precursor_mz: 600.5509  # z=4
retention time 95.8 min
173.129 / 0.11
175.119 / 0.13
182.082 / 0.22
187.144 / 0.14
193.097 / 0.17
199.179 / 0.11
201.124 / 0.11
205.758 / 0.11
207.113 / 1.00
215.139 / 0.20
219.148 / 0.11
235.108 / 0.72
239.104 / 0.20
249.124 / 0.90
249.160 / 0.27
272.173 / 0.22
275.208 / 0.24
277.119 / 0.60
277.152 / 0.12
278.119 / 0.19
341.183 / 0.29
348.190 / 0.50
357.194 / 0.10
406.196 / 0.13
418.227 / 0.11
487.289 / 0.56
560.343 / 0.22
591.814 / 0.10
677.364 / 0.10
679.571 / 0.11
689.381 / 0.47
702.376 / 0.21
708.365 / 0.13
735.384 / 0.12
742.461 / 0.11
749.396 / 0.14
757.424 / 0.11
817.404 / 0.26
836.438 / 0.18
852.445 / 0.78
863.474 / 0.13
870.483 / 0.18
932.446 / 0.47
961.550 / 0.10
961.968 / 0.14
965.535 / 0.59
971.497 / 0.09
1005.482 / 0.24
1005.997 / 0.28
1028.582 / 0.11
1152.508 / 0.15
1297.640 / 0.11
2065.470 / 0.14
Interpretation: FEISAIRDLTTGYDDSQPDKK
How sure: 0.90
Modified residues: none | Chemical formula: C104H163N27O38 | Calculated mass: 2398.1652 Da | Precursor mass error: +3.9 ppm | Intensity explained: 31% | Source protein: Phosphopentomutase (Pgm2, Q7TSV4) | Position in protein: 521-541 | Organism: Mus musculus | Measured neutral mass: 2398.174 Da | Residues the ladder does not order: F1-E2, I3-S4, A5-T11, G12-Y13, S16-Q17
Labelled peaks: y(2) (275.208), y(4) (487.289), y(6) (702.376), y(7) (817.404), y(8) (932.446), y(10) (1152.508), y(17)++ (961.968), y(19)+++ (708.365), b(2) (277.119), b(18)++ (1005.482), a(2) (249.124), internal PDK (341.183)

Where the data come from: The analysed material came from Mus musculus. The digestion used trypsin. Instrument: Orbitrap Exploris 480, HCD.